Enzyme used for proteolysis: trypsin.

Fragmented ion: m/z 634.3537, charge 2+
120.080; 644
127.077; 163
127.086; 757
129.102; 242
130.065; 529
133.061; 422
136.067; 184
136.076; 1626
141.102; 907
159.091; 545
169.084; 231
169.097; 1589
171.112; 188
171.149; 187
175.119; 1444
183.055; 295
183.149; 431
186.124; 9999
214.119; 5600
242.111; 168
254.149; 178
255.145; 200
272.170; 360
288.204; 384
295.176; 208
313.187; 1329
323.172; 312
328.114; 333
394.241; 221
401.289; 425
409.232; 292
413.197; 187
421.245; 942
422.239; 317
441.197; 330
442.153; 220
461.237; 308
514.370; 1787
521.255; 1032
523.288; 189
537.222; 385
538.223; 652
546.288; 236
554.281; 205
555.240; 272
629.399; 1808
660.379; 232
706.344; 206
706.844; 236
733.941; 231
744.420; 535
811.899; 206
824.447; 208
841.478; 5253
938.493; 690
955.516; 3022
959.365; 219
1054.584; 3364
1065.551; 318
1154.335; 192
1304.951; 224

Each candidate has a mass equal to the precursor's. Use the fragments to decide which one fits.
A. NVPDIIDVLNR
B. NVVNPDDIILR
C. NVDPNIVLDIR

B, i.e. NVVNPDDIILR. Matched b and y ions per candidate: 3 for A, 12 for B and 4 for C.

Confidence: 99%
Fragment assignments: y1 175.119, a2 186.124, b2 214.119, y2 288.204, b3-H2O 295.176, b3 313.187, int PDD 328.114, y3 401.289, y7 2+ 421.245, int PDDI 441.197, y4 514.370, int PDDII 554.281, y5 629.399, y6 744.420, y7-NH3 824.447, y7 841.478, y8-NH3 938.493, y8 955.516, y9 1054.584